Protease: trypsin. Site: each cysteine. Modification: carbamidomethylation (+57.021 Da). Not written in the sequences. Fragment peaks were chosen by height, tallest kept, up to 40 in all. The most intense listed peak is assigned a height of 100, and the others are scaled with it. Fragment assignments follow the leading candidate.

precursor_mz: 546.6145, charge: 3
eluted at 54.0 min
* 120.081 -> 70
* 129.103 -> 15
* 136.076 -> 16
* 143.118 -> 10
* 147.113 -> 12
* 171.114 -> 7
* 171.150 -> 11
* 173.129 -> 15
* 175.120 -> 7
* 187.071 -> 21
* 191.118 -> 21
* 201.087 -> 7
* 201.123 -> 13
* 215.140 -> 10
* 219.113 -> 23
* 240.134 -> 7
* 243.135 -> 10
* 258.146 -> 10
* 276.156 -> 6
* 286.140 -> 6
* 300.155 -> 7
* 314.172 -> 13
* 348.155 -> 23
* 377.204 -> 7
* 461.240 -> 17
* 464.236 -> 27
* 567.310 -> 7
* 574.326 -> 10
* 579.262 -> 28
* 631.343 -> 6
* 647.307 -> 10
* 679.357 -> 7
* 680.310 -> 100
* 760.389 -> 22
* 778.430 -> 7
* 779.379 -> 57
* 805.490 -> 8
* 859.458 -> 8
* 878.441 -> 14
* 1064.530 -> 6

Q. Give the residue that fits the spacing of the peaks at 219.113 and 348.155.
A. That is a gap of 129.042, so it matches glutamate (E) (residue mass 129.043).

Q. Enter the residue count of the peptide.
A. Number of residues: 15.

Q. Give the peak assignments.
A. {"y1 +K": 147.113, "y2 +E": 276.156, "y3 +T": 377.204, "y4 +S": 464.236, "y5 +D": 579.262, "y6 +T": 680.310, "y7 +V": 779.379, "y8 +V": 878.441, "b2 +FA": 219.113, "b3 +E": 348.155, "b4 +L": 461.240, "b5 +L": 574.326, "b6 +G": 631.343, "b7 +E": 760.389, "b8 +V": 859.458, "y1-H2O": 129.103, "y2-H2O": 258.146, "a2": 191.118, "internal-LG-CO": 143.118, "internal-LG": 171.114, "internal-VT-CO": 173.129, "internal-GE": 187.071, "internal-AE": 201.087, "internal-VT": 201.123, "internal-EL-CO": 215.140, "internal-EL": 243.135, "internal-GEV": 286.140, "internal-LGE": 300.155, "internal-AEL": 314.172, "imm. F": 120.081}

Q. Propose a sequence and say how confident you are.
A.
1. FAELLGEVVTDSTEK - 99%

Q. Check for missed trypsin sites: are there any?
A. No missed cleavages.

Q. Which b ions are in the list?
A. b2, b3, b4, b5, b6, b7 and b8.

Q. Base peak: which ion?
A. m/z 680.310 is y6: the last 6 residues (TDSTEK), charge 1+.